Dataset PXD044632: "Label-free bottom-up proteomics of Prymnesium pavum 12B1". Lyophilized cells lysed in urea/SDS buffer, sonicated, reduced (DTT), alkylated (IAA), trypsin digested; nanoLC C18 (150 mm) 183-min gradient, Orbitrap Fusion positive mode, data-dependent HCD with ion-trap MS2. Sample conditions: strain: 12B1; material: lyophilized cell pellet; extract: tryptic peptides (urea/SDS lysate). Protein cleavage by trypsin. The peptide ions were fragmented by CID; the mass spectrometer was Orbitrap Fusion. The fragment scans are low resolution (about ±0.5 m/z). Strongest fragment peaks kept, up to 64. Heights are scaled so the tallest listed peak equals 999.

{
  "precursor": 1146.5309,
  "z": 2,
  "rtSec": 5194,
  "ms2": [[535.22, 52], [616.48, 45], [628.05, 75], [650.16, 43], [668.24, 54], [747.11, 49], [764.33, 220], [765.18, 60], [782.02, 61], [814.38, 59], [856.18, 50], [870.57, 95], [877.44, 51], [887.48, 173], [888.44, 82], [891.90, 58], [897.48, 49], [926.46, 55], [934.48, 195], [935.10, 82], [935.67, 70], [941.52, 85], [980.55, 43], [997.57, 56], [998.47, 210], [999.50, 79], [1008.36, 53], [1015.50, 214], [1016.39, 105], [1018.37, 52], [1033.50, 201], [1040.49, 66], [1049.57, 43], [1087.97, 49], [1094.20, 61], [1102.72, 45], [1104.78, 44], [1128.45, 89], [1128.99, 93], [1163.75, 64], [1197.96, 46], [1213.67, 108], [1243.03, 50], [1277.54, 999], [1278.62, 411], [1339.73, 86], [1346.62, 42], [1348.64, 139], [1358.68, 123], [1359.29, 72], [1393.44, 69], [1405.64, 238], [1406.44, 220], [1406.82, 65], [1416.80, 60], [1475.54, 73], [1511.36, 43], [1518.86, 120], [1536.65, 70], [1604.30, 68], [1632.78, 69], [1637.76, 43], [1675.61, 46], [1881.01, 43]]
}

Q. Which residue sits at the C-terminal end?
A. Lysine [K].

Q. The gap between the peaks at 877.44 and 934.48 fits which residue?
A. Gap: 57.04 | Match: glycine (G) | Residue mass: 57.02

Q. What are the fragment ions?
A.
| m/z | ion |
|---|---|
| 650.16 | y5 |
| 764.33 | y6 |
| 765.18 | y6 iso1 |
| 877.44 | y7 |
| 887.48 | b8 |
| 888.44 | b8 iso1 |
| 926.46 | b9-H2O |
| 934.48 | y8 |
| 997.57 | b10-H2O |
| 998.47 | b10-NH3 |
| 999.50 | b10-NH3 iso1 |
| 1015.50 | b10 |
| 1016.39 | b10 iso1 |
| 1033.50 | y9 |
| 1277.54 | y11 |
| 1278.62 | y11 iso1 |
| 1348.64 | y12 |
| 1358.68 | b13 |
| 1405.64 | y13 |
| 1518.86 | y14 |
| 1632.78 | y15 |

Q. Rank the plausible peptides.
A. LAEVSC[Carbamidomethyl]NLGAPM[Oxidation]VGINC[Carbamidomethyl]DDLK 99%

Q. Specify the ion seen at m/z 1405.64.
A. m/z 1405.64 is y13: the last 13 residues (GAPMVGINCDDLK), charge 1+.

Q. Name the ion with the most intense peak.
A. m/z 1277.54 is identified as y11, representing the last 11 residues (PMVGINCDDLK), charge 1+.

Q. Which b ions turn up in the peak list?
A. b8, b10 and b13.